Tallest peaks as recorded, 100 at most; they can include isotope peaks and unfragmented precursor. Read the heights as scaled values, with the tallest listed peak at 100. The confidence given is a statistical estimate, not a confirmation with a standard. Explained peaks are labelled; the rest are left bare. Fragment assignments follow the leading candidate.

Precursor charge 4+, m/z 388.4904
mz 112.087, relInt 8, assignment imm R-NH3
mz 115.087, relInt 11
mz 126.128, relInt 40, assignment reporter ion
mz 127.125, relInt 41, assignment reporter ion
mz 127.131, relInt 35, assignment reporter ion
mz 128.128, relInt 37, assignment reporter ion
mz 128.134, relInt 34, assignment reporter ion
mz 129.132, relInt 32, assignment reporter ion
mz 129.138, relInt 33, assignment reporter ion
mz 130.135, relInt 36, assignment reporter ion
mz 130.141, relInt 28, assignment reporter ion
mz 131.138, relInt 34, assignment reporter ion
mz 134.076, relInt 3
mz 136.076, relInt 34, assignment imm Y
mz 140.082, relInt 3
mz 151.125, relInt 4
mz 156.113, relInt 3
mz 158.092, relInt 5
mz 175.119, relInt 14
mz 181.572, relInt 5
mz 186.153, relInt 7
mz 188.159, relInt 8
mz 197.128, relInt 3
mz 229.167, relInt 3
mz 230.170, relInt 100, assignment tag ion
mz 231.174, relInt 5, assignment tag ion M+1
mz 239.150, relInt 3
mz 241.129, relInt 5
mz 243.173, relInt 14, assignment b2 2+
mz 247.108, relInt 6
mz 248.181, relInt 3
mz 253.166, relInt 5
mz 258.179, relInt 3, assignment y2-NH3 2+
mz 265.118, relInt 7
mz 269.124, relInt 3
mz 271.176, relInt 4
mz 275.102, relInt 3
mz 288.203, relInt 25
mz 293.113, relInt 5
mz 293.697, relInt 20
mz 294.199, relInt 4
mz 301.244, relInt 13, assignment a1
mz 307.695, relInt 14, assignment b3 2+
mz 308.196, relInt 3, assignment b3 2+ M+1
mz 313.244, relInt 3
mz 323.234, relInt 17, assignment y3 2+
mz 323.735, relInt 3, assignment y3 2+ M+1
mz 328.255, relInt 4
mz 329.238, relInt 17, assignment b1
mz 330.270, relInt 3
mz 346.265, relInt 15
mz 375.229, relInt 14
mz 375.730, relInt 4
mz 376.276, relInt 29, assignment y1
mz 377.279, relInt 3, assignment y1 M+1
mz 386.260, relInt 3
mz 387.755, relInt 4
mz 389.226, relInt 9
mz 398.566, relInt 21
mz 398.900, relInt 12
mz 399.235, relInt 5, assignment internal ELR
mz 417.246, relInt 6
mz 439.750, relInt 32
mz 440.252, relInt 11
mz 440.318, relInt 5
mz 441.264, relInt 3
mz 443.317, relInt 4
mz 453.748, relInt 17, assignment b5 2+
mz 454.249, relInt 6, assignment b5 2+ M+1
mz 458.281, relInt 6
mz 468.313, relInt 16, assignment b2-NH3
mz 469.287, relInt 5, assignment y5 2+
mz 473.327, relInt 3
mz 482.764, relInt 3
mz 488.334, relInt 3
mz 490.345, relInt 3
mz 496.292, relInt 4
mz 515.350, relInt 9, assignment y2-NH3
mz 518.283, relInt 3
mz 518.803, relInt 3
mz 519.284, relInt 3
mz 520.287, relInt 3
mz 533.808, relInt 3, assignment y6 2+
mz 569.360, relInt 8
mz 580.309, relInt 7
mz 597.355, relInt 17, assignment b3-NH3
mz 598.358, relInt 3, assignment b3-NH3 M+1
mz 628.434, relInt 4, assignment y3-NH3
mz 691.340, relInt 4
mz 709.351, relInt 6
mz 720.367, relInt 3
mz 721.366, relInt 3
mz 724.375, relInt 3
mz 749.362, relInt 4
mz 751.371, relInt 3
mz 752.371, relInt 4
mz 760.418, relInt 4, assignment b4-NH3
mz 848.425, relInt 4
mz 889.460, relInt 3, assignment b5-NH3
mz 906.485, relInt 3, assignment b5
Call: [+229.1629]-VREYELRK[+229.1629] (0.99)
PTMs: a TMT 6/10/11-plex tag on the N-terminus and a TMT 6/10/11-plex tag on K8
Chemical formula: C64[13C]8H121N17[15N]2O18
Intensity explained: 64%
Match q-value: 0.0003
From protein: Large ribosomal subunit protein uL5 (Rpl11, Q9CXW4)
Protein's organism: Mus musculus
Measured neutral mass: 1549.932 Da

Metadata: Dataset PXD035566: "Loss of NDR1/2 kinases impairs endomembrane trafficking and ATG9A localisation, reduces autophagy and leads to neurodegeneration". Taxonomy: Mus musculus. Sample details: strain: C57BL/6J background; material: hippocampus; time: postnatal day 20; extract: total proteome (phospho-enrichment flow-through), high-pH reversed-phase fraction; tmt mix: 5 control and 5 Ndr1/2 double knockout hippocampi; fraction: high-pH fraction 4. The protease used was trypsin. Instrument: Orbitrap Eclipse; fragmentation: HCD.